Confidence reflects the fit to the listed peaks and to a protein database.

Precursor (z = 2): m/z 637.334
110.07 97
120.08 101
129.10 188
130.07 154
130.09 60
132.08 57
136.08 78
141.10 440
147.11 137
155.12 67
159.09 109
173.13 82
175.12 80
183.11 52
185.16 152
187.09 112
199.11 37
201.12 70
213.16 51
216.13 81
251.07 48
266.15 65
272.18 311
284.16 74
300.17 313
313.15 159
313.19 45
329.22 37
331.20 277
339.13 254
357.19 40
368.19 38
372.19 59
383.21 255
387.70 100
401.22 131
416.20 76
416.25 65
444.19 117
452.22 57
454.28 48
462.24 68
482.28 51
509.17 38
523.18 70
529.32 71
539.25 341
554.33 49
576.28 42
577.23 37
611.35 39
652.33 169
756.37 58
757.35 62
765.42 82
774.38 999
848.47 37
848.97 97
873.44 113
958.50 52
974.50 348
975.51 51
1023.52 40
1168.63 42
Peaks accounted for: 774.38: y7; 974.50: y9; 300.17: b2; 272.18: a2; 331.20: y3; 383.21: b3-H2O; 129.10: y1-H2O; 313.15: int(PTN); 147.11: y1; 401.22: b3; 444.19: int(PTNM); 873.44: y8; 159.09: Imm-W; 387.70: y7^2; 173.13: int(TV-CO); 216.13: y2-H2O; 201.12: int(TV); 462.24: y4; 757.35: y7-NH3; 130.09: y1-NH3; 756.37: y7-H2O; 183.11: int(TV-H2O); 482.28: b4-H2O; 313.19: y3-H2O; 576.28: y5; 199.11: int(PT)
Proposed peptide: LWTVPTNMPSK (99%)
Calculated monoisotopic mass: 1272.6536 Da
Explained intensity: 55%
Bond coverage: 7 of 10
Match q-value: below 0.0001
Order not fixed by the main ion series: L1-W2, P5-T6, P9-S10

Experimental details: The sample was sourced from Mus musculus. Conditions of this sample: genotype: wild type; material: forebrain; extract: integral membrane fraction (carbonate-extracted); time: adult. Proteolysis: trypsin.